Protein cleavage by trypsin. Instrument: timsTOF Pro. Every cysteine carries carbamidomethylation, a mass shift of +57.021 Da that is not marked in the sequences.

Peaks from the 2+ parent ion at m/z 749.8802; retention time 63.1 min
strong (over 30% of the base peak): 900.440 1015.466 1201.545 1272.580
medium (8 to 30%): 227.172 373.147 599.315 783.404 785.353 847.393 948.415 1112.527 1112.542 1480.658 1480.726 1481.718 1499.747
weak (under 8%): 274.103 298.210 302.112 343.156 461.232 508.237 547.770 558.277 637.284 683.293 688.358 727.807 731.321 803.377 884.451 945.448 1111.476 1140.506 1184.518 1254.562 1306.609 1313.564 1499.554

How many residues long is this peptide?
The peptide is 13 residues long.

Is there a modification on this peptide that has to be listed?
No modifications to list.

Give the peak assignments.
461.232 (y4) | 688.358 (y6 +NL) | 803.377 (y7 +D) | 900.440 (y8 +P) | 1015.466 (y9 +D) | 508.237 (y9++) | 1201.545 (y10 +W) | 1272.580 (y11 +A) | 227.172 (b2 +LI) | 298.210 (b3 +A) | 599.315 (b5 +WD) | 1184.518 (y10-NH3) | 1254.562 (y11-H2O) | 302.112 (internal-WD) | 343.156 (internal-DNL) | 373.147 (internal-AWD) | 683.293 (internal-PDNLNE)

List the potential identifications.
{"LIAWDPDNLNEAK": "confident, 99%"}